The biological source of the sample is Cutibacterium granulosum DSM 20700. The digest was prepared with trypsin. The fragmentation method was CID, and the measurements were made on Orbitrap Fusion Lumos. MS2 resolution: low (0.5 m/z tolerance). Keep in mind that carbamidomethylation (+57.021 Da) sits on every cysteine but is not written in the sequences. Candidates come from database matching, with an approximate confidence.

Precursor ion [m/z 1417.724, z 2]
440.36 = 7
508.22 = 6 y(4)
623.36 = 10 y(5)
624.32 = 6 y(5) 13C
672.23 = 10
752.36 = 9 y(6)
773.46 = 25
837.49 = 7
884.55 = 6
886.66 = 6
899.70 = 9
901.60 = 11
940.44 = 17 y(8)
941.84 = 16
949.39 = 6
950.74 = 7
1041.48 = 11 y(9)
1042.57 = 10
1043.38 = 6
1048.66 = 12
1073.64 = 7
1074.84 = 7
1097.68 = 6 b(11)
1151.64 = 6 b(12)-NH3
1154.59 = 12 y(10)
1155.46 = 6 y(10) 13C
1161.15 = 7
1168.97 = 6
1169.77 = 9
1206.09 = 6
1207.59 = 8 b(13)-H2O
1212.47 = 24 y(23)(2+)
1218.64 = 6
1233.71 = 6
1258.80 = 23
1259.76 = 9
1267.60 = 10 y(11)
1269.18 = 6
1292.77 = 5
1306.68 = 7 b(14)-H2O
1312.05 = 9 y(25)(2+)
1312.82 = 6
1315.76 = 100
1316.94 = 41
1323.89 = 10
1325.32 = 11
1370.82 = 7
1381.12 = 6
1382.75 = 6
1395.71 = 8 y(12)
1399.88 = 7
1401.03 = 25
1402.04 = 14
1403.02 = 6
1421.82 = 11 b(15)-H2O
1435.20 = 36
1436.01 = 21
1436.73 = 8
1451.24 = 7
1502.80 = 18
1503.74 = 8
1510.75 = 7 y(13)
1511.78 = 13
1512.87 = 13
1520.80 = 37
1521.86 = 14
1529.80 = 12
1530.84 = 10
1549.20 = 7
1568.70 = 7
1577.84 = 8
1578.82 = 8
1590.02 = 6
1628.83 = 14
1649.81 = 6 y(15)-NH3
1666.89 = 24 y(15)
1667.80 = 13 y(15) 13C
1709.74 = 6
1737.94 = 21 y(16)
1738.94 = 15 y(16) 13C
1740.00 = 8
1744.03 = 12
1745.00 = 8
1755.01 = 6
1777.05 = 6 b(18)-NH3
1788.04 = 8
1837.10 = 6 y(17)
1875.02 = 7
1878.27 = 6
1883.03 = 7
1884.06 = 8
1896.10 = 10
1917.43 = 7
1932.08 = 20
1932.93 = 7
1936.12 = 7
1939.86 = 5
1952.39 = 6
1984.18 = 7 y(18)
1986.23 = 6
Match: VLAQPGAVDFVAGVDQLLTGMEDGYLR
Match confidence: 0.99
PTMs: none | Molecular formula: C126H200N32O40S | Calculated mass: 2833.4320 Da | Intensity explained: 24% | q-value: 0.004